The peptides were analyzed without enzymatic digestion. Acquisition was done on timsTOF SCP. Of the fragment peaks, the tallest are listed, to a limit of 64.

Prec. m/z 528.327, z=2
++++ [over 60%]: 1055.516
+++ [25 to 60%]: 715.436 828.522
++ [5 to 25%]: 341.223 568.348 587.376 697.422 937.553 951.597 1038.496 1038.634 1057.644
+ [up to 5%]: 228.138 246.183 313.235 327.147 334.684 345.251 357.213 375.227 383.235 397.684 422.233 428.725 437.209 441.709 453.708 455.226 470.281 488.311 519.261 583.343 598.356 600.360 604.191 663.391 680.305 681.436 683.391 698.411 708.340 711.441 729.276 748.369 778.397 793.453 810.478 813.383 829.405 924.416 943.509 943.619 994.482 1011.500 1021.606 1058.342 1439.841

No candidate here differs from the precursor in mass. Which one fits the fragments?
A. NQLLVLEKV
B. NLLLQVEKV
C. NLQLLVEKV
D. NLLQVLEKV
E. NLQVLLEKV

NLLQVLEKV, option D.

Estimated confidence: high, 99%
Fragment matches: 828.522: y7 | 715.436: y6 | 587.376: y5 | 341.223: b3 | 697.422: y6-H2O | 568.348: b5 | 375.227: y3 | 810.478: b7 | 488.311: y4 | 698.411: y6-NH3 | 681.436: b6 | 228.138: b2 | 793.453: b7-NH3 | 357.213: y3-H2O | 246.183: y2